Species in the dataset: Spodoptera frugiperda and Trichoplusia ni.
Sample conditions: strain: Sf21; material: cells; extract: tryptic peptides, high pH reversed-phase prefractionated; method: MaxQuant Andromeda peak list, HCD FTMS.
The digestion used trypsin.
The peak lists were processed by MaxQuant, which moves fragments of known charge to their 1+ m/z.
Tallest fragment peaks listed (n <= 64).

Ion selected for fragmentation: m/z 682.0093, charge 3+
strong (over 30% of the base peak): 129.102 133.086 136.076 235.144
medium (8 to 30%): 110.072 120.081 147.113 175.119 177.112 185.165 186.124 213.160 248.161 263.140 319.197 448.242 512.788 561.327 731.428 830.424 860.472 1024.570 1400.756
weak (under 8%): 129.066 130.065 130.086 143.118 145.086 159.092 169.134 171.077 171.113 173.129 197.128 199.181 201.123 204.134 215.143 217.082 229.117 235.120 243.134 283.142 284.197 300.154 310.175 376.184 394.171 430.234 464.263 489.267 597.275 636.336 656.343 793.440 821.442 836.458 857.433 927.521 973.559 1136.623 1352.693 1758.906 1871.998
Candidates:
#1 YVEDGKSEYLEGLLEATK (prob. 99%)
Formula: C91H142N20O33 | Intensity explained: 56% | Bonds covered: 11 of 17 | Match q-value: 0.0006 | Neutral mass: 2043.006 Da | Order taken from the database: Y1-V2, E3-K6, S7-E8, G12-L13
Fragment annotation: 147.113 [y1], 248.161 [y2], 319.197 [y3], 448.242 [y4], 561.327 [y5], 731.428 [y7], 860.472 [y8], 973.559 [y9], 1136.623 [y10], 1352.693 [y12], 263.140 [b2], 129.102 [y1-H2O], 130.086 [y1-NH3], 430.234 [y4-H2O], 235.144 [a2], 143.118 [int GL-CO], 171.113 [int GL], 186.124 [int GK], 201.123 [int VE-CO], 217.082 [int SE], 229.117 [int VE], 243.134 [int LE], 284.197 [int GLL], 300.154 [int LEG], 136.076 [immonium Y]